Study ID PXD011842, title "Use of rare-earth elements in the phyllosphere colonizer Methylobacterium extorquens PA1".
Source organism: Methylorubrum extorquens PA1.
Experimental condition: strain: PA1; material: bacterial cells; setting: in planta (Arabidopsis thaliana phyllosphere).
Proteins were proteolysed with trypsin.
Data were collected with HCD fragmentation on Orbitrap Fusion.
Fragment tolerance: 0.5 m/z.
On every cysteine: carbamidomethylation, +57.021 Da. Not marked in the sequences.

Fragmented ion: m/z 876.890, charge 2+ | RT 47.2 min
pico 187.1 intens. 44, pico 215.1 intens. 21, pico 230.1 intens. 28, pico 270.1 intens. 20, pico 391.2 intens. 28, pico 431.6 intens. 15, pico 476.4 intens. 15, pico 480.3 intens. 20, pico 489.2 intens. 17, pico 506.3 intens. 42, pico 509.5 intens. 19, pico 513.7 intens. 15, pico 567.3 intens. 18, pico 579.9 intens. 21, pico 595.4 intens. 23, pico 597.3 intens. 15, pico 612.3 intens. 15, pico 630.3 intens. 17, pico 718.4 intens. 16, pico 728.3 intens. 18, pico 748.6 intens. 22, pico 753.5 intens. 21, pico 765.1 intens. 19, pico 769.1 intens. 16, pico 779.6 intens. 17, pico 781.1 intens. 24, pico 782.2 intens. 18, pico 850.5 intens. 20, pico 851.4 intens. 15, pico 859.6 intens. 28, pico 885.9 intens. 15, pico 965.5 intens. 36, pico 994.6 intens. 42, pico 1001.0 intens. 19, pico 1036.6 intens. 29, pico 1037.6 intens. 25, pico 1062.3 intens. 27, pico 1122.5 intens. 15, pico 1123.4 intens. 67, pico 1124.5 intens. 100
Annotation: [(391.2, "y3+ +SER"), (506.3, "y4+ +N[+0.9840]"), (779.6, "y6+ +CL"), (850.5, "y7+ +A"), (965.5, "y8+ +D"), (1036.6, "y9+ +A"), (1123.4, "y10+ +S"), (215.1, "b2+ +TL"), (630.3, "b6+"), (489.2, "y4-NH3+"), (612.3, "b6-H2O+"), (187.1, "a2+")]
Peptide call: TLSDNVSADACLN[+0.9840]SER (near certain, 98%)
Calculated mass: 1751.7632 Da; Matched intensity: 35%; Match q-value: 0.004; Order not shown by the fragments: T1-L2, S3-V6, C11-L12, S14-R16